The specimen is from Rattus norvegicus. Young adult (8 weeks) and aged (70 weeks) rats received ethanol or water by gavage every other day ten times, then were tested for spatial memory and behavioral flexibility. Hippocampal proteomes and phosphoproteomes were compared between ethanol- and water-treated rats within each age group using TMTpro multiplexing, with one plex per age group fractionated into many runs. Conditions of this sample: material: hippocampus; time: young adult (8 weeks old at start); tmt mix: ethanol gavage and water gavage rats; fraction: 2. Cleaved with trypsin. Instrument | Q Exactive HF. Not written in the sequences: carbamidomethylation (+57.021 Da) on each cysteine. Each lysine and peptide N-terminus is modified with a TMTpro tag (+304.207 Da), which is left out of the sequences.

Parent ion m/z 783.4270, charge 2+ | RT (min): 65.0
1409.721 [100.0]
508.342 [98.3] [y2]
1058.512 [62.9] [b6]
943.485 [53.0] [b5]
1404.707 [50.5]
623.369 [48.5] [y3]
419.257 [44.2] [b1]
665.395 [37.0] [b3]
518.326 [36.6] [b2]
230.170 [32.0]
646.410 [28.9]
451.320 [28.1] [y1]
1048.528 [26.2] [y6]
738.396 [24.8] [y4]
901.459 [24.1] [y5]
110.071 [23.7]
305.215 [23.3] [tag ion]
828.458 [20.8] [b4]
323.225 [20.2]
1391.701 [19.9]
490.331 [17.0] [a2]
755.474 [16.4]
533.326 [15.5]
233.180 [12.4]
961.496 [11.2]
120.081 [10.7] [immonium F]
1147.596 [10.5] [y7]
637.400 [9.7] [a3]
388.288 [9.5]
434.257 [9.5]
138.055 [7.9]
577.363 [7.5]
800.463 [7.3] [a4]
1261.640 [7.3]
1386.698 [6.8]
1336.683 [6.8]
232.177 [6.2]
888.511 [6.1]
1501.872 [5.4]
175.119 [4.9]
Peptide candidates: {"NVFYDN[+0.9840]GK": "confident"}
Modifications: deamidation on N6 | Calculated monoisotopic mass: 1564.8383 Da | Bond coverage: 7 of 7 | Order not shown by the fragments: none